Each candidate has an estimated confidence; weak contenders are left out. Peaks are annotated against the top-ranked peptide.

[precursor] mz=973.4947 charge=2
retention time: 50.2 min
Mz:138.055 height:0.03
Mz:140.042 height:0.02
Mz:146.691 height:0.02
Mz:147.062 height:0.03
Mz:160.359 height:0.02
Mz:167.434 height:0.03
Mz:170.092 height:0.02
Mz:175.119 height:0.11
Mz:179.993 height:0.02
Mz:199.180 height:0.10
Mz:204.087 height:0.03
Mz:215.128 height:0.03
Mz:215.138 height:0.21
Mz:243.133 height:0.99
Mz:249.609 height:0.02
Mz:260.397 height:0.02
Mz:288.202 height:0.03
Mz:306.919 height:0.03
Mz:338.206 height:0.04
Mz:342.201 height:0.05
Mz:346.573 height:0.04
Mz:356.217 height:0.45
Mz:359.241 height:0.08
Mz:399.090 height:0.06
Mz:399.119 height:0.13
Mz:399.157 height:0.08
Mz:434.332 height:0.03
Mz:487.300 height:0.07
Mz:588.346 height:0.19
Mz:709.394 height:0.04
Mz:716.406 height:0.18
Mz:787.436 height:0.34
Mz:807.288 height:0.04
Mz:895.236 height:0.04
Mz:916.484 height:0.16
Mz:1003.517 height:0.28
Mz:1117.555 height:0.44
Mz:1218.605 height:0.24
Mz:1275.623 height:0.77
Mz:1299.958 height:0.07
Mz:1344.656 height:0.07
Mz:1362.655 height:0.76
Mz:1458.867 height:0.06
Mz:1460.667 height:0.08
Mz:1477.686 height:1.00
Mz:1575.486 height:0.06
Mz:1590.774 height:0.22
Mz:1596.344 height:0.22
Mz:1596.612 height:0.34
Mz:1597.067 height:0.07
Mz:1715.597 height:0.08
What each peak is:
175.119: y1
288.202: y2
359.241: y3
487.300: y4
588.346: y5
716.406: y6
787.436: y7
916.484: y8
1003.517: y9
1117.555: y10
1218.605: y11
1275.623: y12
1362.655: y13
1477.686: y14
1590.774: y15
243.133: b2
356.217: b3
1344.656: y13-H2O
1460.667: y14-NH3
338.206: b3-H2O
215.138: a2
342.201: LID internal
Interpretation: LELIDSGTNSEAQTQALR (confidence 99%)
Mass error: -0.2 ppm
Matched intensity: 79%
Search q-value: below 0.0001
Order taken from the database: L1-E2

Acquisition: The sample originates from Schistosoma mansoni. Sample details: material: esophageal fragment of adult worm; time: adult, 45 days after mouse infection. The protein sample was treated with trypsin for digestion. The instrument used was Q Exactive HF.